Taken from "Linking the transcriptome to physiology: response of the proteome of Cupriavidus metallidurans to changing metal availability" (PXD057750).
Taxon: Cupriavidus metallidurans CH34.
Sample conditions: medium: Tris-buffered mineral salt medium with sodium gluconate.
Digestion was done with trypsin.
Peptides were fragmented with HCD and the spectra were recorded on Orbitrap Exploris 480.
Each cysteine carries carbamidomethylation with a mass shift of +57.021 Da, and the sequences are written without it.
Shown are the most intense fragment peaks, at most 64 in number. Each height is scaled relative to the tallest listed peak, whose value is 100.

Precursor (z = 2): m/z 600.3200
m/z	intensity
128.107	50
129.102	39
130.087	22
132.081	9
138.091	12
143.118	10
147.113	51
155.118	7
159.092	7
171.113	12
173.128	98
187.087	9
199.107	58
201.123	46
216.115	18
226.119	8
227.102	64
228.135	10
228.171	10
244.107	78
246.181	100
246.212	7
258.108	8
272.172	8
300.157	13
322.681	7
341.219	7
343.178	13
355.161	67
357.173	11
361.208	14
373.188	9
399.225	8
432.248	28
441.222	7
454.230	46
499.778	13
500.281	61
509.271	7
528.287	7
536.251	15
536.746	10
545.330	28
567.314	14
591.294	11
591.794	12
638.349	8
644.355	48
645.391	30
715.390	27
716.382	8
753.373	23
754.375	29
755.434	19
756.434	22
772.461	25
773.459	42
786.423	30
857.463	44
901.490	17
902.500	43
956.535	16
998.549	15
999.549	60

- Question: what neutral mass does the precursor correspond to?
  A neutral mass of 1198.625 Da follows from (m/z − 1.00728) × 2.

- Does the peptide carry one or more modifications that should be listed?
  Nope.

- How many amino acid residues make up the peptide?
  The peptide is 11 residues long.

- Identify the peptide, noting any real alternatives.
  GWVAAAPFQPR (confident, 99%)

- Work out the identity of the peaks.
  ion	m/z
imm(W)	159.092
a2	216.115
b2	244.107
y2	272.172
y5^2+	322.681
b3	343.178
y5	644.355
y6	715.390
y7	786.423
y8	857.463
y9	956.535
Likely interfering peptide: VTPEQVIADVK, charge 2, m/z 599.84; its peaks: y1 147.113, b2 201.123, y2 246.181, y3 361.208, y4 432.248, y5 545.330, y7 772.461, y9 998.549